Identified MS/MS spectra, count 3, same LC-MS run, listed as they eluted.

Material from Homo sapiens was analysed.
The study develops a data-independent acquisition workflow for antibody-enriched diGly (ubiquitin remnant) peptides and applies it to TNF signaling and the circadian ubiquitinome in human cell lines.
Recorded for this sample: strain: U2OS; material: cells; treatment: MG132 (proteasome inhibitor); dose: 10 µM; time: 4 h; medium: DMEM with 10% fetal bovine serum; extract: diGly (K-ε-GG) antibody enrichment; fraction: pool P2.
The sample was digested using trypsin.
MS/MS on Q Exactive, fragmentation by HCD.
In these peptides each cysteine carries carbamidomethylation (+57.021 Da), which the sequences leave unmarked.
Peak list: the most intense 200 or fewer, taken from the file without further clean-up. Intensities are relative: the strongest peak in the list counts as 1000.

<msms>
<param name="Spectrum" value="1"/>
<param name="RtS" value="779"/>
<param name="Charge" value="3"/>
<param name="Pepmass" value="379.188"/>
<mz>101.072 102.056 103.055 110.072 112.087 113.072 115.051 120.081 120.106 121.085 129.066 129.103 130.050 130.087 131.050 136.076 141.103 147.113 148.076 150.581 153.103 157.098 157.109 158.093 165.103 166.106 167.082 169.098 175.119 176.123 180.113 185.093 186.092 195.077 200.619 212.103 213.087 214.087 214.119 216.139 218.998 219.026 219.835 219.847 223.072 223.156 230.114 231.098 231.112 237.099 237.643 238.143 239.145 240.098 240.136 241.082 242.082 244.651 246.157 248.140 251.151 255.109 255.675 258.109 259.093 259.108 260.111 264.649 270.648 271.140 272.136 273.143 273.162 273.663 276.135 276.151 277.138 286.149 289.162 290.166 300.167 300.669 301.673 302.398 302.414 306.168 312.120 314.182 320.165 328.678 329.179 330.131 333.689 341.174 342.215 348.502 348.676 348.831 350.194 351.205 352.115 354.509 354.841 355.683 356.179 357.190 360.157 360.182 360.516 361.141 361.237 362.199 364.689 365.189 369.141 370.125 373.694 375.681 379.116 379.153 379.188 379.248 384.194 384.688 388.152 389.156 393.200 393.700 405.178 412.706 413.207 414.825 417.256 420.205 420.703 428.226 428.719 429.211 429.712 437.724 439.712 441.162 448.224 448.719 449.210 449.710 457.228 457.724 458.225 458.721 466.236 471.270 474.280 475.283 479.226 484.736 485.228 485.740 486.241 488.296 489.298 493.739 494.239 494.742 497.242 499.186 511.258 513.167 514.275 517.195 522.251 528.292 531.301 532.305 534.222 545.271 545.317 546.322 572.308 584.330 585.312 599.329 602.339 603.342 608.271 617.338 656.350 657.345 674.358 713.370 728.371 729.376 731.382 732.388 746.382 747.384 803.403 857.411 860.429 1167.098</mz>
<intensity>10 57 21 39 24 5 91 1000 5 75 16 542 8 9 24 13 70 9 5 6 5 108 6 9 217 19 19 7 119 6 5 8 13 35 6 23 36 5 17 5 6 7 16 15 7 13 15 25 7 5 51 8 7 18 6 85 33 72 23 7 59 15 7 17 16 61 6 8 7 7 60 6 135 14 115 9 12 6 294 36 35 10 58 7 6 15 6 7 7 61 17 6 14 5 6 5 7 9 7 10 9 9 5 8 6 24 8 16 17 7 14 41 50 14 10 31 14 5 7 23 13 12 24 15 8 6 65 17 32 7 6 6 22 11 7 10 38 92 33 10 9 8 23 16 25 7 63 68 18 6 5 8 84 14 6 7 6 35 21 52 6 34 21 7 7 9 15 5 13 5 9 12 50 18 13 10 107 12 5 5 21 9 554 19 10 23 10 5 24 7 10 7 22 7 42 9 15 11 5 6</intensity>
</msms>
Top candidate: FQEEAK[GG]NR
Match probability: 99%
Formula: C47H74N16O17; Share of listed intensity explained: 45%
Peak identities:
immonium F: 120.081
y4: 602.339
y2: 289.162
y1: 175.119
b2: 276.135
internal-EE-H2O: 241.082
immonium F M+1: 121.085
b2-NH3: 259.108
y2-NH3: 272.136
y4^2: 301.673
immonium E: 102.056
y3: 531.301
y2 M+1: 290.166
y7-H2O^2: 485.740
b3: 405.178
internal-EE-CO: 231.098
immonium R-NH3: 112.087
y5-H2O^2: 357.190
y5: 731.382
y4-NH3: 585.312
y7-H2O^2 M+1: 486.241
y4 M+1: 603.342
internal-QE-H2O: 240.098
y3 M+1: 532.305
internal-QE: 258.109
internal-EE: 259.093
internal-QE-CO: 230.114
b4: 534.222
y3-NH3: 514.275
parent^3: 379.188
b2 M+1: 277.138
immonium Q: 101.072
internal-AK[GG]N: 428.226
y1-NH3: 158.093
b3-NH3: 388.152
y5 M+1: 732.388
internal-AK[GG]: 314.182
y5-H2O: 713.370
a2: 248.140
y1 M+1: 176.123
b2-NH3 M+1: 260.111
internal-EEA-H2O: 312.120
internal-EEA: 330.131
y1-H2O: 157.109
y4-H2O: 584.330
b4-NH3: 517.195
y6: 860.429

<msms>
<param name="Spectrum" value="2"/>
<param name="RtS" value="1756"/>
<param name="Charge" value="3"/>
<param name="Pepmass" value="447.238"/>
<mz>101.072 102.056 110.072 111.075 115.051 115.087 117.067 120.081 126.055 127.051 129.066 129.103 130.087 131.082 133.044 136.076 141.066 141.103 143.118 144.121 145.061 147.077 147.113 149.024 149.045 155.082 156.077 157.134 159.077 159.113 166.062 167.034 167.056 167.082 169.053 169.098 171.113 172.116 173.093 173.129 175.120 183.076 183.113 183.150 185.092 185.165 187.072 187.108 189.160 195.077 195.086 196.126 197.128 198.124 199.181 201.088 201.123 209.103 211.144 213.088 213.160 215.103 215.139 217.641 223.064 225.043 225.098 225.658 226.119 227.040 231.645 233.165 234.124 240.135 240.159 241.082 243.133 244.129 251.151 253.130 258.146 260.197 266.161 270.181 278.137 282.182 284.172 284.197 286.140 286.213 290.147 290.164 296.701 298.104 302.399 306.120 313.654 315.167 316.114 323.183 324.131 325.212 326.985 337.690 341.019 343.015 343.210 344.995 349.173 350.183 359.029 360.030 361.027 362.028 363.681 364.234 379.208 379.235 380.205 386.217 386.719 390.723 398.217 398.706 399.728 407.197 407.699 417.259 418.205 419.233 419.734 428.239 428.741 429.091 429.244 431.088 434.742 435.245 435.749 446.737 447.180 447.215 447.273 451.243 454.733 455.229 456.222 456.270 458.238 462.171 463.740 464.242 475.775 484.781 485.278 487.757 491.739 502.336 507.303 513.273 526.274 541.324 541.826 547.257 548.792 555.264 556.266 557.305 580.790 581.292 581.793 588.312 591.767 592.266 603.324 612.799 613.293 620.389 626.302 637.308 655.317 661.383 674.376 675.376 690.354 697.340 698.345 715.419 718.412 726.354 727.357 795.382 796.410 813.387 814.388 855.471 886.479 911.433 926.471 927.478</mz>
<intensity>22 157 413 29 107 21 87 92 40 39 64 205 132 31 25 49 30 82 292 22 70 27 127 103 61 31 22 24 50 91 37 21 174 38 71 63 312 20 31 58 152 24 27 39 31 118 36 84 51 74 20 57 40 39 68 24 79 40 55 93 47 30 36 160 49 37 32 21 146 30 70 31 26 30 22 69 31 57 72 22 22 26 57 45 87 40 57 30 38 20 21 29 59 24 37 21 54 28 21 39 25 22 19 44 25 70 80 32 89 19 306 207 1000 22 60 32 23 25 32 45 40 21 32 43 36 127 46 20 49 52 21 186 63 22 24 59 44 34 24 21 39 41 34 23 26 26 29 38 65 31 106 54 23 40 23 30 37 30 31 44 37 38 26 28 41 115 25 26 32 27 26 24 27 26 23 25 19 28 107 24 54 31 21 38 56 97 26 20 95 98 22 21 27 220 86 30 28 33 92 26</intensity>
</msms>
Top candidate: GSVAVLSAEQNHK
Match probability: 99%
Formula: C56H94N18O20; Share of listed intensity explained: 25%
Peak identities:
immonium H: 110.072
y7: 813.387
y1-H2O: 129.103
immonium E: 102.056
b3-H2O: 226.119
y1-NH3: 130.087
y7^2: 407.197
y1: 147.113
y8^2: 463.740
y6: 726.354
y8: 926.471
a2: 117.067
y7 M+1: 814.388
b2: 145.061
y6^2: 363.681
y2: 284.172
y2-H2O: 266.161
b3: 244.129
y5: 655.317
y8^2 M+1: 464.242
y7^2 M+1: 407.699
internal-VAV: 270.181
y9^2: 513.273
y10^2: 548.792
b2-H2O: 127.051
y4: 526.274
y3-H2O: 380.205
y3: 398.217
internal-SVA-H2O: 240.135
internal-AVL: 284.197
immonium H M+1: 111.075
b4: 315.167
y8-NH3^2: 455.229
y8-H2O^2: 454.733
y8 M+1: 927.478
y5-H2O: 637.308
y6 M+1: 727.357
internal-SVA: 258.146
immonium Q: 101.072
y7-H2O: 795.382

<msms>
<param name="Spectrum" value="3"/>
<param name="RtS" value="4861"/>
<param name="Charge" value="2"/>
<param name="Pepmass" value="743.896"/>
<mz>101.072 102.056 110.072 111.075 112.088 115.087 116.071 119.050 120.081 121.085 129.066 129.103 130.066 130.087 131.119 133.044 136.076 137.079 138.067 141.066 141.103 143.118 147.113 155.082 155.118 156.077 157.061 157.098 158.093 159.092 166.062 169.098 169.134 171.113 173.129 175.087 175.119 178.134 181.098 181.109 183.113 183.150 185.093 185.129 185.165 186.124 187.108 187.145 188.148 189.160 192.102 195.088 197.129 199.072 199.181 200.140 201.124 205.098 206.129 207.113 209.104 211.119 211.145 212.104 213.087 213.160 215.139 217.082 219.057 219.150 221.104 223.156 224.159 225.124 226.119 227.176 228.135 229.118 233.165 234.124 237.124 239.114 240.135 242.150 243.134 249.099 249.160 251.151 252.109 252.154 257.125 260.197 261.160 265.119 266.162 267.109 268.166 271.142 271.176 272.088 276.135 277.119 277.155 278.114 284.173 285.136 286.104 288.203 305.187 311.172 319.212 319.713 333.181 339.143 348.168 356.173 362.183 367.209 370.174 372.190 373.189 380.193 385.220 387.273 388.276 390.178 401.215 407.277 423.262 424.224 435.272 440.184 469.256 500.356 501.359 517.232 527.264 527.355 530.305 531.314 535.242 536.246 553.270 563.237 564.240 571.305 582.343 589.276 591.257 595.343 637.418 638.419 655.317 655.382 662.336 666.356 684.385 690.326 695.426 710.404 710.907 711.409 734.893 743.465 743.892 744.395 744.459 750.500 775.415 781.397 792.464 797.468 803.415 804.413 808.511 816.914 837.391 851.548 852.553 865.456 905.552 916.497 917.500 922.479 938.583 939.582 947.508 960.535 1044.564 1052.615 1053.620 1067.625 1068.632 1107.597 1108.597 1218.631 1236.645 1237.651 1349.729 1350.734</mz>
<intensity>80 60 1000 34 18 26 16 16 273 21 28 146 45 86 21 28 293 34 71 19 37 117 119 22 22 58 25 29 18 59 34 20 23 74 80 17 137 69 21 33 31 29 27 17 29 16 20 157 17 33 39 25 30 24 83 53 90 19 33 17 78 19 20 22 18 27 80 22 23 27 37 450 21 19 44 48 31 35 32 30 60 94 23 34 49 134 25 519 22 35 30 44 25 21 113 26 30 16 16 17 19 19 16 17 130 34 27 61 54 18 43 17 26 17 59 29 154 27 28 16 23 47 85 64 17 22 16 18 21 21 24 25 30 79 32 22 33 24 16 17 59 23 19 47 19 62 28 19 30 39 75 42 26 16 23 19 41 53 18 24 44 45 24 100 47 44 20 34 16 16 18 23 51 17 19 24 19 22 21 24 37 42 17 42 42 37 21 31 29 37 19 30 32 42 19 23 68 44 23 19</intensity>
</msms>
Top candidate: HLEFYLLWTHK
Match probability: 99%
Formula: C74H103N17O16; Share of listed intensity explained: 50%
Peak identities:
immonium H: 110.072
b2: 251.151
a2: 223.156
immonium Y: 136.076
immonium F: 120.081
b3-H2O: 362.183
y1-H2O: 129.103
y2: 284.173
y1: 147.113
y2-H2O: 266.162
internal-TH: 239.114
y1-NH3: 130.087
y3: 385.220
internal-LL-CO: 199.181
internal-LE-CO: 215.139
y9: 1236.645
y4: 571.305
immonium E: 102.056
immonium W: 159.092
b5: 690.326
b6: 803.415
internal-LE: 243.134
internal-LL: 227.176
b3: 380.193
y9 M+1: 1237.651
b7: 916.497
y8: 1107.597
y5: 684.385
internal-TH-H2O: 221.104
b2 M+1: 252.154
immonium Y M+1: 137.079
immonium H M+1: 111.075
b4: 527.264
y7: 960.535
y3-H2O: 367.209
internal-YL-CO: 249.160
internal-EFY: 440.184
parent-H2O^2: 734.893
y10: 1349.729
y9-H2O: 1218.631
y6: 797.468
a5: 662.336
immonium F M+1: 121.085
internal-FYL: 424.224
a2 M+1: 224.159
y10 M+1: 1350.734
y8 M+1: 1108.597
internal-LEFY: 553.270
internal-EF: 277.119
internal-TH-CO: 211.119
internal-LE-H2O: 225.124
b7 M+1: 917.500
b6 M+1: 804.413
a6: 775.415
internal-YL: 277.155